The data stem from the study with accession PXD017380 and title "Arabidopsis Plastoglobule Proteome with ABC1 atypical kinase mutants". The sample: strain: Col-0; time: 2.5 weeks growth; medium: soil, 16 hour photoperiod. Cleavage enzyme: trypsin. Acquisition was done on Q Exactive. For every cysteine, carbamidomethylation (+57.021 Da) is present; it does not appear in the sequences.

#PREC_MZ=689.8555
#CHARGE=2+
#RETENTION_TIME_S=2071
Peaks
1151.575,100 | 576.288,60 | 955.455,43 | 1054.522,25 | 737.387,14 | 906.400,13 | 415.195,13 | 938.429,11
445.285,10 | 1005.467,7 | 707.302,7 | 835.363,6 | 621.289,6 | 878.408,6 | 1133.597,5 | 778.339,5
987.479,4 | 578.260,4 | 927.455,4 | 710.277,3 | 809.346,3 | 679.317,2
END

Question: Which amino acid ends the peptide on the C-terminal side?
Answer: The residue is lysine (K).

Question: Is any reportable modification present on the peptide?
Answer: Yes, this peptide has dioxidation on W5.

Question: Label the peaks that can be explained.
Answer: 445.285 y5, 737.387 y7, 955.455 y8, 1054.522 y9, 1151.575 y10, 576.288 y10 2+, 1005.467 b8, 938.429 y8-NH3, 578.260 internal-PVW(diox)Y, 707.302 internal-PVW(diox)YE, 778.339 internal-PVW(diox)YEA

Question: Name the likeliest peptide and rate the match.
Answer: NLPVW(diox)YEAGAVK
Chance of being right: 0.90
Alternative assignments: none close

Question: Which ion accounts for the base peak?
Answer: m/z: 1151.575 | Ion: y10 | Description: the last 10 residues (PVWYEAGAVK), charge 1+